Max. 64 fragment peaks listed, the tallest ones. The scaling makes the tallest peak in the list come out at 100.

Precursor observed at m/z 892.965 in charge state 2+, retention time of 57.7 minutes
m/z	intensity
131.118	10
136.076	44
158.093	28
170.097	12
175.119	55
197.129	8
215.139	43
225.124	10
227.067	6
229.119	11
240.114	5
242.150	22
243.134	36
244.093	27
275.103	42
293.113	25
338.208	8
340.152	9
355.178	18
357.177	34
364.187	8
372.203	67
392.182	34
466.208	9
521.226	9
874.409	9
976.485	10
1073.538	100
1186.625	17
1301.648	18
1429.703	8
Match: ELLQDLPSENWATLR, probability 0.99
Modified residues: none
Molecular formula: C79H125N21O26
Calculated mass: 1783.9105 Da
Share of listed intensity explained: 58%
Cleavages seen: 7 of 14
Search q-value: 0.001
Protein's organism: Equus caballus
Order taken from the database: E1-L2, S8-L14
Fragment annotation: y_9 at 1073.538 | y_1 at 175.119 | a_2 at 215.139 | b_2 at 243.134 | LQD internal at 357.177 | y_1-NH3 at 158.093 | QD internal at 244.093 | LQ internal at 242.150 | y_11 at 1301.648 | y_10 at 1186.625 | DL internal at 229.119 | y_8 at 976.485 | b_2-H2O at 225.124 | b_3-H2O at 338.208 | y_12 at 1429.703

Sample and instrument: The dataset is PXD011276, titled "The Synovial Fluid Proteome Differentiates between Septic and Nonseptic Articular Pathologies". Organism(s): Equus caballus. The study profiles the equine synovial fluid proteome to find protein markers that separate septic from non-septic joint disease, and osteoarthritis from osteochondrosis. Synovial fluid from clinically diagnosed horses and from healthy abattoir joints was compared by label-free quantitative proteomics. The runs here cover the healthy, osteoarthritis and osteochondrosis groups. The protease here was trypsin. Instrument used: Q Exactive.